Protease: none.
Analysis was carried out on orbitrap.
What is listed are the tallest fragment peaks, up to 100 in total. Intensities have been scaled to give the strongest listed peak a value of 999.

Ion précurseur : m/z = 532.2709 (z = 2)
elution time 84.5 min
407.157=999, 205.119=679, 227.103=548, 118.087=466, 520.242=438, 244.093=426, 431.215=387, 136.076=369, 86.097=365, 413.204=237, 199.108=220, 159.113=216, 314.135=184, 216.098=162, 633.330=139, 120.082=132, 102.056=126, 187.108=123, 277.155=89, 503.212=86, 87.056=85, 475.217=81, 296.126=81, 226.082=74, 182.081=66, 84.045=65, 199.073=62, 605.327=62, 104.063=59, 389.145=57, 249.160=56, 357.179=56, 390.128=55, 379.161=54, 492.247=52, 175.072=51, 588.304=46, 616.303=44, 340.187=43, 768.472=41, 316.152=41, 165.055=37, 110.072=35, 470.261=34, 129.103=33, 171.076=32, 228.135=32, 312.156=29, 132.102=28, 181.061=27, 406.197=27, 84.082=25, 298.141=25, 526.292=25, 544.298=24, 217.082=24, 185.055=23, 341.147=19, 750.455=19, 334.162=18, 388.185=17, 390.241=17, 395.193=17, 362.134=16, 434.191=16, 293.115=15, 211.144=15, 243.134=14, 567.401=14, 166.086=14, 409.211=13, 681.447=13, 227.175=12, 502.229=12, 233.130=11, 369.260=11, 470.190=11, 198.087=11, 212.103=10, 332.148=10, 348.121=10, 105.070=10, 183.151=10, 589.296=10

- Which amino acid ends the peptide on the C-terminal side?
  Valine, written V.

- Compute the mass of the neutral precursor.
  1062.527 Da, calculated as (m/z − 1.00728) × 2.

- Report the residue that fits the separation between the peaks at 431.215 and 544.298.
  A gap of 113.083 fits leucine or isoleucine (L/I), residue mass 113.084.

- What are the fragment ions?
  y1 118.09 | y2 205.12 | y3 334.16 | y4 431.22 | y5 544.30 | b2 244.09 | b3 407.16 | b4 520.24 | b5 633.33 | y2-H2O 187.11 | y3-H2O 316.15 | y4-H2O 413.20 | y5-H2O 526.29 | b2-H2O 226.08 | b3-H2O 389.15 | b3-NH3 390.13 | b4-H2O 502.23 | b4-NH3 503.21 | b5-NH3 616.30 | a1 87.06 | a2 216.10 | a3 379.16 | a4 492.25 | a5 605.33 | int(LP-CO) 183.15 | int(ES-H2O) 199.07 | int(PE-CO) 199.11 | int(LP) 211.14 | int(ES) 217.08 | int(PE) 227.10 | int(LL) 227.18 | int(YL-CO) 249.16 | int(YL) 277.16 | int(EY) 293.12 | int(PES-H2O) 296.13 | int(PES) 314.14 | int(LPE) 340.19 | int(EYL-H2O) 388.19 | int(YLL) 390.24 | int(EYL) 406.20 | immonium E-H2O 84.05 | immonium L/I 86.10 | immonium E 102.06 | immonium Y 136.08

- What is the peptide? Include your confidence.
  NEYLLPESV
Reliability: near certain
Next best: n/a

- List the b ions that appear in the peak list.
  b2, b3, b4 and b5.